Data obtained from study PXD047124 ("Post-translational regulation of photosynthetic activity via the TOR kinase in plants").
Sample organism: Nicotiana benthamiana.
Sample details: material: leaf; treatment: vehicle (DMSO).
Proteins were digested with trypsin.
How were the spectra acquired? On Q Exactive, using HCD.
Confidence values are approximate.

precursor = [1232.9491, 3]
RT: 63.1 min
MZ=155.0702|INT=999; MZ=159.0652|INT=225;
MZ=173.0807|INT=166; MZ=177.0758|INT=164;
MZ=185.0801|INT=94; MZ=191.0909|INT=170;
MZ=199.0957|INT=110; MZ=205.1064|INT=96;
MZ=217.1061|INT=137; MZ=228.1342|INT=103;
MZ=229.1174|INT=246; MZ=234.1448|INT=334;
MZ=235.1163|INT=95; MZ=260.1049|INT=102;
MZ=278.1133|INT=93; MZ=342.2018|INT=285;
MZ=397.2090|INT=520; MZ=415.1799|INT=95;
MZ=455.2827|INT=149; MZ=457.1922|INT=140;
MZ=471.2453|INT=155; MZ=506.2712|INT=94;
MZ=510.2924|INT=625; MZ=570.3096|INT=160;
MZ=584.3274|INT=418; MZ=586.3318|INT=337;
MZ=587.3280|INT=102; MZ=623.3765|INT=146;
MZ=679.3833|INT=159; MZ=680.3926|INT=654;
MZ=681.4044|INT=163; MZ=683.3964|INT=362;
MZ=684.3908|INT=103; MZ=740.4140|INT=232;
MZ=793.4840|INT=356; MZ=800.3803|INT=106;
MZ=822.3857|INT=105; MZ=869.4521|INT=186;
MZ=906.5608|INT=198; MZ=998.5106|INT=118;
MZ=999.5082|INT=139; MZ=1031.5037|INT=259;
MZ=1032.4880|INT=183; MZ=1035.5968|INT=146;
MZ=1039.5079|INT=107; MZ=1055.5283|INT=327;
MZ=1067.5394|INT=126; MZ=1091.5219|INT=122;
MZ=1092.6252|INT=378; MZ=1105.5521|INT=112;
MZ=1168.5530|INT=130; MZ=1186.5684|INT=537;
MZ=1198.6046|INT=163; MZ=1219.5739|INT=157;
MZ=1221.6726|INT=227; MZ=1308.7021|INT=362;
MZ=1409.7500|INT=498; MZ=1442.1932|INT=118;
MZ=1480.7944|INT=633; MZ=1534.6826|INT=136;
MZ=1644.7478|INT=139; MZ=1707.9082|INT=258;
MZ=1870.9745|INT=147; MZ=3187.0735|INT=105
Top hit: VEILEVGEEGMPTEELAYNLATSEGEILGLLYSK (99%)
Modifications: none
Molecular formula: C164H262N36O58S
Error: -3.4 ppm
Explained intensity: 63%
Bond coverage: 25 of 33
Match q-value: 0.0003
Precursor neutral mass: 3695.825 Da
Residues whose order the peaks leave open: V1-E2, P12-A17, N19-L20, S33-K34
What each peak is: [(228.1342, "int. NL"), (229.1174, "b(2)"), (234.1448, "y(2)"), (278.1133, "int. YN"), (342.2018, "b(3)"), (397.2090, "y(3)"), (415.1799, "int. EVGE"), (455.2827, "b(4)"), (457.1922, "int. PTEE"), (510.2924, "y(4)"), (584.3274, "b(5)"), (623.3765, "y(5)"), (680.3926, "y(6)"), (683.3964, "b(6)"), (740.4140, "b(7)"), (793.4840, "y(7)"), (869.4521, "b(8)"), (906.5608, "y(8)"), (998.5106, "b(9)"), (999.5082, "b(9) iso1"), (1035.5968, "y(9)"), (1055.5283, "b(10)"), (1092.6252, "y(10)"), (1168.5530, "b(11)-H2O"), (1186.5684, "b(11)"), (1198.6046, "y(22)-H2O²⁺"), (1221.6726, "y(11)"), (1308.7021, "y(12)"), (1409.7500, "y(13)"), (1480.7944, "y(14)"), (1707.9082, "y(16)"), (1870.9745, "y(17)")]